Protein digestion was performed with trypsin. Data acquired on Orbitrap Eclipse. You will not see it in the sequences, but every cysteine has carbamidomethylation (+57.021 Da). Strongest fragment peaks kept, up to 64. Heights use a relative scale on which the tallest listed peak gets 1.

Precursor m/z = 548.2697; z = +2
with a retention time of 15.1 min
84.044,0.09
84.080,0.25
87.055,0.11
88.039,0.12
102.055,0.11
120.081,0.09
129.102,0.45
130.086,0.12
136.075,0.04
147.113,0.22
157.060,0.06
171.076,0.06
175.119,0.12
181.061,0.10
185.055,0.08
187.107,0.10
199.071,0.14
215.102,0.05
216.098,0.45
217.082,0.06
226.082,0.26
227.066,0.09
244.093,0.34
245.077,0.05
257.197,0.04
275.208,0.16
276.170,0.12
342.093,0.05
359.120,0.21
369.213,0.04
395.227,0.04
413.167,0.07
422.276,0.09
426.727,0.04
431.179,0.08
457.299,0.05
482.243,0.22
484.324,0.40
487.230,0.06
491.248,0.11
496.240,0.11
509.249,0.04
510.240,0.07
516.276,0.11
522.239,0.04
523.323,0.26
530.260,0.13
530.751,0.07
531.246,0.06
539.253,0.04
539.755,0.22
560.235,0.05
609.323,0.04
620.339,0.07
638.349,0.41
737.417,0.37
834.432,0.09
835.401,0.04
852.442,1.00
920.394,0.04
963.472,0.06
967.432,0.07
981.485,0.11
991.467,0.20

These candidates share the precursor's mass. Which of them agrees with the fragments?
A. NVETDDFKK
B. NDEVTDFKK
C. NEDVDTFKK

C - NEDVDTFKK.

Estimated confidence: 99%
Fragment annotation: 147.113 y1, 275.208 y2, 422.276 y3, 523.323 y4, 638.349 y5, 737.417 y6, 369.213 y6++, 852.442 y7, 426.727 y7++, 981.485 y8, 491.248 y8++, 244.093 b2, 359.120 b3, 129.102 y1-H2O, 130.086 y1-NH3, 257.197 y2-H2O, 620.339 y5-H2O, 834.432 y7-H2O, 963.472 y8-H2O, 482.243 y8-H2O++, 226.082 b2-H2O, 227.066 b2-NH3, 342.093 b3-NH3, 87.055 a1, 216.098 a2, 539.755 precursor-NH3++, 187.107 internal-DV-CO, 199.071 internal-DT-H2O, 215.102 internal-DV, 217.082 internal-DT, 245.077 internal-ED, 276.170 internal-FK, 431.179 internal-DVDT, 84.044 imm(E-H2O), 84.080 imm(K-NH3), 88.039 imm(D), 102.055 imm(E), 120.081 imm(F)